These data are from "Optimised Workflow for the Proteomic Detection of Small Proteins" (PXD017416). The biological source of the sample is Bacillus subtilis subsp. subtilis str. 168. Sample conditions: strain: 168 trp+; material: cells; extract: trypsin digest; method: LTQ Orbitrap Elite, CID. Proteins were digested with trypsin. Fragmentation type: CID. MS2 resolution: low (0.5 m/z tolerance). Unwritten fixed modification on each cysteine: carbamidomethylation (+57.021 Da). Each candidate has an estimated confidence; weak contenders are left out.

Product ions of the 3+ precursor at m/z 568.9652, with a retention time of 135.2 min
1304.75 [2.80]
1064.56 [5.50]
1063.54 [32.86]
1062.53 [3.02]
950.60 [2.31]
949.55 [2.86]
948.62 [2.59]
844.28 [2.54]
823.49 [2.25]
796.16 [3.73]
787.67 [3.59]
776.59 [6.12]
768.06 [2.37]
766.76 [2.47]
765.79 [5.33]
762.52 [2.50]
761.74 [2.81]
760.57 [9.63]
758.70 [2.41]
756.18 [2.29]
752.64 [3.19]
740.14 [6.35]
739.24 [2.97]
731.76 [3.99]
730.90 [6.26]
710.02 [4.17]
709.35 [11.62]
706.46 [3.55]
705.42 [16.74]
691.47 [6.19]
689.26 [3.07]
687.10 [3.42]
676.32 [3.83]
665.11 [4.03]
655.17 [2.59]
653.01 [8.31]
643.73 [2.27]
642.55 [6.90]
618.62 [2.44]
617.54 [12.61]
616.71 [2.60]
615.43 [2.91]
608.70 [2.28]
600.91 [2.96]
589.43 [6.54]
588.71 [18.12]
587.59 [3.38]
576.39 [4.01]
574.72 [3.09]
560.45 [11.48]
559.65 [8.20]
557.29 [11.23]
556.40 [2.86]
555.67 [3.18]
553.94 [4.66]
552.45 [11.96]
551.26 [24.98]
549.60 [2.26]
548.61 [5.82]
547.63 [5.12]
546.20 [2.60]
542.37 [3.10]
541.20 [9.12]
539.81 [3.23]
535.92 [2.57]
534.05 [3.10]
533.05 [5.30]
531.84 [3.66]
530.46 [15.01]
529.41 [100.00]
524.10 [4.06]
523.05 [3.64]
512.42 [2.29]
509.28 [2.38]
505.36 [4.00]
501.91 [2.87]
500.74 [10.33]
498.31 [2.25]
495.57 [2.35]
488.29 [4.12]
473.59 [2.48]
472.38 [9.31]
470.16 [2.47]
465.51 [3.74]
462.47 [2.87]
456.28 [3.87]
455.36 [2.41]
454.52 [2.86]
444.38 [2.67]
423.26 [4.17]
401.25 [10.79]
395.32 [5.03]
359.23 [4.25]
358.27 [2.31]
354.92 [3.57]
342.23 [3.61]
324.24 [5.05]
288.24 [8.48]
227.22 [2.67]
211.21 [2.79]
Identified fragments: {"288.24": "y2", "401.25": "y3", "472.38": "y4", "529.41": "y5", "642.55": "y6", "500.74": "y10^2+", "600.91": "y12^2+", "227.22": "b2", "342.23": "b3", "505.36": "b4", "576.39": "b5", "705.42": "b6", "1063.54": "b10", "588.71": "b11^2+", "617.54": "b12^2+", "1304.75": "b13", "653.01": "b13^2+", "709.35": "b14^2+", "512.42": "y5-NH3", "324.24": "b3-H2O", "530.46": "y5 iso1", "643.73": "y6 iso1", "706.46": "b6 iso1", "1064.56": "b10 iso1"}
Possible identities:
1) LLDYAEAGDN(deam)IGALLR, 0.85
2) something else, 0.15
Modifications: deamidation on N10; Molecular formula: C75H121N19O26; Calculated monoisotopic mass: 1703.8730 Da; Mass error: +0.4 ppm; Intensity explained: 48%; Bonds covered: 10 of 15; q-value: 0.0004; Protein match: Elongation factor Tu (tuf, P33166); Protein positions: 267-282